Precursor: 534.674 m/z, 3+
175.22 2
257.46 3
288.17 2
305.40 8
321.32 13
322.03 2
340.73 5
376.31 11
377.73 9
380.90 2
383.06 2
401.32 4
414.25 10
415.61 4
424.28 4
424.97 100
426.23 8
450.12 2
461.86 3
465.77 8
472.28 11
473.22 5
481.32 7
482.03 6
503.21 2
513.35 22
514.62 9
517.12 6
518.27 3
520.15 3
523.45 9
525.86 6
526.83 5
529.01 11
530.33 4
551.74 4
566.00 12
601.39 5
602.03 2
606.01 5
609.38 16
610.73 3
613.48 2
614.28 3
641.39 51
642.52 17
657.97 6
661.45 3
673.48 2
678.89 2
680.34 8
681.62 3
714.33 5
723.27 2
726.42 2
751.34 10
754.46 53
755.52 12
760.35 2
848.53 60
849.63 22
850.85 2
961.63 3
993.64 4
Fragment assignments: y1 +R (175.22) | y2 +L (288.17) | y3 +L (401.32) | y4 +A (472.28) | y5 +H (609.38) | y5(2+) (305.40) | y6 +A (680.34) | y6(2+) (340.73) | y7 +A (751.34) | y7(2+) (376.31) | y8 +P (848.53) | y8(2+) (424.97) | y9 +L (961.63) | y9(2+) (481.32) | b2 +[TMT6plex]-LA (414.25) | b3 +V (513.35) | b4 +Q (641.39) | b5 +L (754.46) | b5(2+) (377.73) | b6(2+) +P (426.23) | b7(2+) +A (461.86) | b8 +A (993.64) | b9(2+) +H (566.00) | b10(2+) +A (601.39) | b11(2+) +L (657.97) | y9(3+) or b4(2+) (321.32) | precursor-18(3+) (529.01) | b4 isotope (642.52) | b5 isotope (755.52) | y8 isotope (849.63)
Leading candidate: [TMT6plex]-LAVQLPAAHALLR (99%)
Modifications: a TMT 6/10/11-plex tag on the N-terminus
Formula: C71[13C]4H129N20[15N]O17
Calculated monoisotopic mass: 1600.9980 Da
Matched intensity: 79%
Bonds covered: 11 of 12
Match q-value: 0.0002
Protein: FMP27/BLTP2/Hobbit GFWDK motif-containing RBG unit domain-containing protein (PAPYR_8080, A0ABQ8UFG2)
Protein's organism: Paratrimastix pyriformis
Order not shown by the fragments: L1-A2

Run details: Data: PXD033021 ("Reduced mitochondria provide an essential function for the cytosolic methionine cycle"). The sample comes from Paratrimastix pyriformis. Experimental condition: material: cells; tmt channels: differential centrifugation subcellular fractions (LOPIT). The protease used was trypsin. MS2 spectra: CID, acquired on Orbitrap Fusion. Low-resolution MS/MS; allow 0.5 m/z on fragment masses.